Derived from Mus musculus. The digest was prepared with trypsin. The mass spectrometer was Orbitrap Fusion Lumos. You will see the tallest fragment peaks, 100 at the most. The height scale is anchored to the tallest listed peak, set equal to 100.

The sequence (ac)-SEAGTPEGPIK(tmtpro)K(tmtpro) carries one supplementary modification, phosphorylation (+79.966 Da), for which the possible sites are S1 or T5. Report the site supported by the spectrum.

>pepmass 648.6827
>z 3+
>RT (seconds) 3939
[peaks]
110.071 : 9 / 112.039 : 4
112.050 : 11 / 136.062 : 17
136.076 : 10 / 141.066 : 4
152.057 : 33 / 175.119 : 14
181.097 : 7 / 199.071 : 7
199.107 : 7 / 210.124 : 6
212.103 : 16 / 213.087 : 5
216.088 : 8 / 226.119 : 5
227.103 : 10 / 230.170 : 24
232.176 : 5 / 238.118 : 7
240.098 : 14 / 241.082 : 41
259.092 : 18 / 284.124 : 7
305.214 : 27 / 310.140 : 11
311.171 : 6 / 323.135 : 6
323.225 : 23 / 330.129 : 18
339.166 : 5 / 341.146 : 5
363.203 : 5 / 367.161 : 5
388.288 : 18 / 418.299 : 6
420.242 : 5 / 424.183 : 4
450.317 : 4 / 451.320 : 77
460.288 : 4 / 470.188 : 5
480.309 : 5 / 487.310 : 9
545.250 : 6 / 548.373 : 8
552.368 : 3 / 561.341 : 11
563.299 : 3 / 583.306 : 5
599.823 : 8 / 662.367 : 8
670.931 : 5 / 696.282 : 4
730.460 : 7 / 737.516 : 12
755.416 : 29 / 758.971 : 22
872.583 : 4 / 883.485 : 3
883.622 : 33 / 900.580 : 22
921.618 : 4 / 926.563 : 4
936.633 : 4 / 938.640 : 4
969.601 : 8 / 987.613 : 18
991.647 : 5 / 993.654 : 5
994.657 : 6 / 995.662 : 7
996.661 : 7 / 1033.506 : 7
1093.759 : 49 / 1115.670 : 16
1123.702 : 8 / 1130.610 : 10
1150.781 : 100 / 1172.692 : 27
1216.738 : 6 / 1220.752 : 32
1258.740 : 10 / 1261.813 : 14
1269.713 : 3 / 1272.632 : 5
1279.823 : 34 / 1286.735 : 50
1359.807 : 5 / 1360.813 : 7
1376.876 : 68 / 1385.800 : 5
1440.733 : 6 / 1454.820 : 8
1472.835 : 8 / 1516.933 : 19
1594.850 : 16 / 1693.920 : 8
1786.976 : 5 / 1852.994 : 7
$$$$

T5, not S1, is consistent with b2 at 259.092 and b3 at 330.129. The modification resides on T5; written in full, (ac)-SEAGT(ph)PEGPIK(tmtpro)K(tmtpro).

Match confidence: 99%
Interpreted peaks: 1150.781 is y5; 451.320 is y1; 1376.876 is y7; 1093.759 is y4; 241.082 is b2-H2O; 1279.823 is y6; 883.622 is y2; 305.214 is intact tag; 758.971 is y9-H3PO4^2+; 1516.933 is y9-H3PO4; 330.129 is b3; 259.092 is b2; 1261.813 is y6-H2O; 284.124 is int(PEG); 730.460 is y8-H3PO4^2+; 470.188 is b5-H3PO4; 696.282 is b7-H3PO4; 926.563 is int(PEGPIK(tmtpro))